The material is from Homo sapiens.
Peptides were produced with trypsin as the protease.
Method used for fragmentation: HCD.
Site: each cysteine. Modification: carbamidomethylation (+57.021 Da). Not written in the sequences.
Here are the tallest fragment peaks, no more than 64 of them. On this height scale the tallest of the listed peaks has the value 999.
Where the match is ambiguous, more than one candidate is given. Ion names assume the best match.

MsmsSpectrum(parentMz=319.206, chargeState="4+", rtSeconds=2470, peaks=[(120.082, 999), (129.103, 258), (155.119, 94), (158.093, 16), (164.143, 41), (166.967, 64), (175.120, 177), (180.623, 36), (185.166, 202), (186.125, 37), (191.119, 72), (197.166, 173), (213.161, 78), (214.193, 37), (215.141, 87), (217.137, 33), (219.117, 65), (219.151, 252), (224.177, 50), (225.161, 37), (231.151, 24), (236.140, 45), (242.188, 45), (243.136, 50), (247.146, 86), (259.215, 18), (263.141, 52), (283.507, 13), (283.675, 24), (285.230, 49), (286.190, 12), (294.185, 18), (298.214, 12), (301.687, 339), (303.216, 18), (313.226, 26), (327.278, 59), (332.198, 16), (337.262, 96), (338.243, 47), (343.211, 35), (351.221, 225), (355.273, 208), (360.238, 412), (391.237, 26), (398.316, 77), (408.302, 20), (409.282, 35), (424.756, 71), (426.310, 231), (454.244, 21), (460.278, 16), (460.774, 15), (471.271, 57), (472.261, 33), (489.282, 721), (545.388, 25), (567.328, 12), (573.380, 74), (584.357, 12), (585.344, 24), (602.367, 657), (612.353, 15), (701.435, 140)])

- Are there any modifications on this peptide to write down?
  None to report.

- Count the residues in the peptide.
  A total of 11 residues.

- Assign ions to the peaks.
  Imm-F at 120.082 | y4 at 489.282 | y5 at 602.367 | y3 at 360.238 | y5 2+ at 301.687 | int FV-CO at 219.151 | b4 at 426.310 | y6 2+ at 351.221 | b3 at 355.273 | int VL-CO at 185.166 | y1 at 175.120 | y6 at 701.435 | b3-H2O at 337.262 | int LE-CO at 215.141 | int FV at 247.146 | int VL at 213.161 | a4 at 398.316 | b5 at 573.380 | int AF-CO at 191.119 | y7 2+ at 424.756 | int AF at 219.117 | a3 at 327.278 | y4-H2O at 471.271 | b2-H2O at 224.177 | int LE at 243.136 | b3-NH3 at 338.243 | b2 at 242.188 | y4-H2O 2+ at 236.140 | a2 at 214.193 | b2-NH3 at 225.161 | int GK at 186.125 | y3 2+ at 180.623 | b4-NH3 at 409.282 | y3-NH3 at 343.211 | a5 at 545.388 | y5-NH3 at 585.344 | b4-H2O at 408.302 | y2 at 303.216 | y8 2+ at 460.278 | y1-NH3 at 158.093 | int IAF at 332.198 | y7 3+ at 283.507 | int IIA at 298.214 | y5-H2O at 584.357 | y2-NH3 at 286.190

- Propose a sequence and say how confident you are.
  KIIAFVLEGKR, firm